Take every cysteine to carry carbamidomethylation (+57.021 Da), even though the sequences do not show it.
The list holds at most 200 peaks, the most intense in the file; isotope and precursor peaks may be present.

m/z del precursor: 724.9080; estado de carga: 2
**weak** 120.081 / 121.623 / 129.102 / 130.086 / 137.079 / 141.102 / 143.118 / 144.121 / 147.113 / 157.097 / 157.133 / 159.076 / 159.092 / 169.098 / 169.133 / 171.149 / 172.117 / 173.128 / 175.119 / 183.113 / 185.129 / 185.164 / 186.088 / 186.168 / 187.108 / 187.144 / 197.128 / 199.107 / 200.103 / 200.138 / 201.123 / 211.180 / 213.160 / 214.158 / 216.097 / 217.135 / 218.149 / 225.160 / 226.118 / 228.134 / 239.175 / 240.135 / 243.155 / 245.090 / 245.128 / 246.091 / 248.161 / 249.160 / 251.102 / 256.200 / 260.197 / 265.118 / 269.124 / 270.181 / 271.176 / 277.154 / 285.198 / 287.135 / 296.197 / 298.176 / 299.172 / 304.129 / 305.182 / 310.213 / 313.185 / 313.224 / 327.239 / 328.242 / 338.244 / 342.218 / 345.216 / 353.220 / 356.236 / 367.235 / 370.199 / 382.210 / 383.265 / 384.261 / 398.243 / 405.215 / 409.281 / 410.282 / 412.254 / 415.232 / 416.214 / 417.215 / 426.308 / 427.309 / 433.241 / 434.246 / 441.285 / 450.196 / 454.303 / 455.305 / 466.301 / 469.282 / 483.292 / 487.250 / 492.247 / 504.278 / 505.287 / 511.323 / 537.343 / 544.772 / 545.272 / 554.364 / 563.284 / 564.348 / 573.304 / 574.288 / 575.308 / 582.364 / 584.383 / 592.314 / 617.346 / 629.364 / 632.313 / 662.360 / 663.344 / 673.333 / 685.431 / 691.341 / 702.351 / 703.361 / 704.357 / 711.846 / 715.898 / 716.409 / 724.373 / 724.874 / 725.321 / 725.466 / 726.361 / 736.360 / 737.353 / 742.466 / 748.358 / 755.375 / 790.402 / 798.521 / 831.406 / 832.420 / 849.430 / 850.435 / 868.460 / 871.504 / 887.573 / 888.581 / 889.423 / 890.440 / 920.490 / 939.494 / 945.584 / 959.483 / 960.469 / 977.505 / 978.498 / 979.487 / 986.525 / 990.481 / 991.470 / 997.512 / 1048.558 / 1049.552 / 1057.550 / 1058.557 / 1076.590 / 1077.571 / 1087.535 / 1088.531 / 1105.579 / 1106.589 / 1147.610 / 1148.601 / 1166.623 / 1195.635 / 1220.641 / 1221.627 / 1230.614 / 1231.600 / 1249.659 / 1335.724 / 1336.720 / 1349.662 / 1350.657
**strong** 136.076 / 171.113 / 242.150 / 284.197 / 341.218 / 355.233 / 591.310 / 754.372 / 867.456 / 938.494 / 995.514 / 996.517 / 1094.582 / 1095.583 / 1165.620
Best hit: LGLAVGALYSAQGTK
Assignment confidence: 99%
PTMs: none | Error: -1.4 ppm | Order taken from the database: none
Peak labels:
y1 147.113
y2 248.161
y3 305.182
y4 433.241
y5 504.278
y6 591.310
y7 754.372
y8 867.456
y9 938.494
y10 995.514
y11 1094.582
y12 1165.620
y14 1335.724
b2 171.113
b3 284.197
b4 355.233
b5 454.303
b6 511.323
b7 582.364
y1-H2O 129.102
y1-NH3 130.086
y4-H2O 415.232
y4-NH3 416.214
y5-NH3 487.250
y6-H2O 573.304
y6-NH3 574.288
y7-H2O 736.360
y7-NH3 737.353
y9-H2O 920.490
y10-H2O 977.505
y12-H2O 1147.610
b7-H2O 564.348
a2 143.118
a3 256.200
a4 327.239
a5 426.308
a7 554.364
parent-H2O++ 715.898
int(VG) 157.097
int(LA-CO) 157.133
int(SA) 159.076
int(LA) 185.129
int(QG) 186.088
int(AQ) 200.103
int(AVG) 228.134
int(GLA) 242.150
int(LY-CO) 249.160
int(YS) 251.102
int(SAQ-H2O) 269.124
int(LY) 277.154
int(SAQ) 287.135
int(AVGA) 299.172
int(GLAV) 341.218
int(GALY) 405.215
int(YSAQ) 450.196
Y immonium 136.076
Y immonium isotope 137.079
a2 isotope 144.121
b2 isotope 172.117
int(GLA) isotope 243.155
b3 isotope 285.198
a4 isotope 328.242
int(GLAV) isotope 342.218
b4 isotope 356.236
y4-NH3 isotope 417.215
a5 isotope 427.309
y4 isotope 434.246
b5 isotope 455.305
y6 isotope 592.314
y7 isotope 755.375
y8 isotope 868.460
y9 isotope 939.494
y10 isotope 996.517
y11 isotope 1095.583
y12 isotope 1166.623
y14 isotope 1336.720

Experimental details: The proteins were cleaved with trypsin. Instrument: Q Exactive HF, HCD.